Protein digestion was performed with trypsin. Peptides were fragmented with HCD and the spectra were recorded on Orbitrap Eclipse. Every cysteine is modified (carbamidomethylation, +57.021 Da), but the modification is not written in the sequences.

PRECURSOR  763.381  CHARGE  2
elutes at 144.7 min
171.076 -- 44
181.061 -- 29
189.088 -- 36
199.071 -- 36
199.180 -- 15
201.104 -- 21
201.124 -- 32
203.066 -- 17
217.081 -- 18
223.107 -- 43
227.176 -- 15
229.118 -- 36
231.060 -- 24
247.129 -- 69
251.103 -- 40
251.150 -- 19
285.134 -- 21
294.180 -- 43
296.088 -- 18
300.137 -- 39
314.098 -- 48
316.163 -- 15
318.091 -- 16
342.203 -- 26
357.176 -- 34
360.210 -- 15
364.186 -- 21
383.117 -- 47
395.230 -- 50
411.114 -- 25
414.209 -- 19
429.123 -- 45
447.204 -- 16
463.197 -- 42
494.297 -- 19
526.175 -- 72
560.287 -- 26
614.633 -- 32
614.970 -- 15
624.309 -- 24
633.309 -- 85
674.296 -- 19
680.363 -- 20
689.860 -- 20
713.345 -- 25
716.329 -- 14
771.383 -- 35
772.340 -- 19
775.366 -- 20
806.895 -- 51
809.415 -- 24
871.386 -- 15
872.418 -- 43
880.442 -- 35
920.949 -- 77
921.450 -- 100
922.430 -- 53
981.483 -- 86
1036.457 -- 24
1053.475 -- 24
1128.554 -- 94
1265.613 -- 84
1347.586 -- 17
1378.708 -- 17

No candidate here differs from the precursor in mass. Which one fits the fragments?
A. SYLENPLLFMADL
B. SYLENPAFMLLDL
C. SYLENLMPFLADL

B, SYLENPAFMLLDL. Looking at matched b and y ions, we get 3 for A, 7 for B and 3 for C.

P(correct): 99%
Annotation:
ion	m/z
y2	247.129
y3	360.210
b2	251.103
b3	364.186
b7	775.366
b8	922.430
b9	1053.475
y2-H2O	229.118
y3-H2O	342.203
b9-NH3	1036.457
a2	223.107